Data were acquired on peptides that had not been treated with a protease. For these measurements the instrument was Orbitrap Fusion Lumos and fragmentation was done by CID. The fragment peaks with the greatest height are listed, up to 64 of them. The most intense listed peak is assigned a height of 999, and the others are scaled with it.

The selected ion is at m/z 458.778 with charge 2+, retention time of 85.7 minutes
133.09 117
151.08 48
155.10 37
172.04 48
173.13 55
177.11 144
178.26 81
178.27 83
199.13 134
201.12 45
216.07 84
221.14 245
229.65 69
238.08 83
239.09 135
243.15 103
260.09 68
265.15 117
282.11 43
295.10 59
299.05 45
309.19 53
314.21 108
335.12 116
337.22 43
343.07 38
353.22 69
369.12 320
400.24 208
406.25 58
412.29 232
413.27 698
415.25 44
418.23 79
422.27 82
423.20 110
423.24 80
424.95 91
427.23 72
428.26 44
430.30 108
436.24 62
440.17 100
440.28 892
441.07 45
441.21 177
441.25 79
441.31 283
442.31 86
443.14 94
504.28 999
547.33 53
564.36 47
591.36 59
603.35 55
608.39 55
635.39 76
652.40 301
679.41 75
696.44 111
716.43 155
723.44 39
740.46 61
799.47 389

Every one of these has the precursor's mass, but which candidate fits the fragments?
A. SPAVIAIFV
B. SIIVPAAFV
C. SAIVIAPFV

Option: B; peptide: SIIVPAAFV. Matched b and y ions by option: 3 for A, 9 for B and 3 for C.

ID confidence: 99%
Ion assignments:
173.13,a2
201.12,b2
265.15,y2
314.21,b3
413.27,b4
504.28,y5
603.35,y6
652.40,b7
716.43,y7
799.47,b8